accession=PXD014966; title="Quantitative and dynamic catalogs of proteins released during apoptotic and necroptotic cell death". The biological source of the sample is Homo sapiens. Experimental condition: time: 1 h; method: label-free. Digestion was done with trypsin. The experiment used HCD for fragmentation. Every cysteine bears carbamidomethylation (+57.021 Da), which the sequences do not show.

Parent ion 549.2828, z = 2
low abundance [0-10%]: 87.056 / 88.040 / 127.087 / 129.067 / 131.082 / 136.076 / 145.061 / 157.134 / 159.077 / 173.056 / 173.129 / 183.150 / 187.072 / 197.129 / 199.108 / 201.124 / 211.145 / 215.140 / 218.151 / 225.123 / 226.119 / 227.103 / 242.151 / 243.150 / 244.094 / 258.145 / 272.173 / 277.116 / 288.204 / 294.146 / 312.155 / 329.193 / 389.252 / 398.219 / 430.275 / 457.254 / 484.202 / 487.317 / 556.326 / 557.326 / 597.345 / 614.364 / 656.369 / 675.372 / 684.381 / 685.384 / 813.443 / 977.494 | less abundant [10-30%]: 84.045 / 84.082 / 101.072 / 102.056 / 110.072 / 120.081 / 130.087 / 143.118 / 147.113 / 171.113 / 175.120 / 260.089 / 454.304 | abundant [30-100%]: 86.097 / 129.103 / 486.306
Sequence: [-17.0265]-QLSGDQPTIR (prob. 99%)
Molecular formula: C46H76N14O17
Monoisotopic mass: 1096.5513 Da
Precursor error: -0.2 ppm
Intensity explained: 41%
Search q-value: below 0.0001
Organism: Homo sapiens
Observed mass: 1096.551 Da
Matched peaks:
84.045	a1
86.097	Imm-L/I
88.040	Imm-D
101.072	Imm-Q
175.120	y1
197.129	a2
225.123	b2
258.145	int LSG
260.089	int SGD
288.204	y2
294.146	b3-H2O
312.155	b3
389.252	y3
484.202	b5
486.306	y4
597.345	y5-NH3
614.364	y5